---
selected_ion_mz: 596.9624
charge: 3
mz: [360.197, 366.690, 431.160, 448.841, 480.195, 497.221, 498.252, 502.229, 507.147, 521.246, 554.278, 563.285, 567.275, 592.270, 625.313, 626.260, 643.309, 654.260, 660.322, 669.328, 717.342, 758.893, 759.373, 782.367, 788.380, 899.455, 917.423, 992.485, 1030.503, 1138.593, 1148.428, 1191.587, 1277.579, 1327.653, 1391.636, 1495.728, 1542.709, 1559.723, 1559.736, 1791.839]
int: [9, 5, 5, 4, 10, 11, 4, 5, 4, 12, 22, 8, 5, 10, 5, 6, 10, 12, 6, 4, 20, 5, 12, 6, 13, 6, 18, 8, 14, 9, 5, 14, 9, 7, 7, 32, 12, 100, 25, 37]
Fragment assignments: {"y3 +GQR": 360.197, "y5 +GH": 554.278, "y6 +Y": 717.342, "y7 +A": 788.380, "y8 +E": 917.423, "y9 +I": 1030.503, "y12 +DM[+15.9949]V": 1391.636, "y14 +PA": 1559.723, "b7": 759.373, "y14-CH4SO": 1495.728, "y14-NH3": 1542.709, "internal-PADM[+15.9949]": 431.160, "internal-PADM[+15.9949]VI": 643.309}
Shortlist: {"TKPADM[+15.9949]VIEAYGHGQR": 0.99}
Modified residues: oxidation on M6; Precursor error: +1.6 ppm; Explained intensity: 53%; Backbone bonds with an ion: 8 of 15; Protein: Pyridoxal phosphate homeostasis protein (Plpbp, Q9Z2Y8); Protein positions: 48-63; Protein's organism: Mus musculus; Precursor neutral mass: 1787.865 Da

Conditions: Taxon: Mus musculus. The sample: treatment: proximity-dependent biotinylation of Lima1 interactors; extract: anti-biotin antibody enrichment of biotinylated peptides. The protease here was trypsin. The spectra were recorded on timsTOF Pro. Processing: isotope clusters collapsed and converted to charge 1; other peaks left as measured.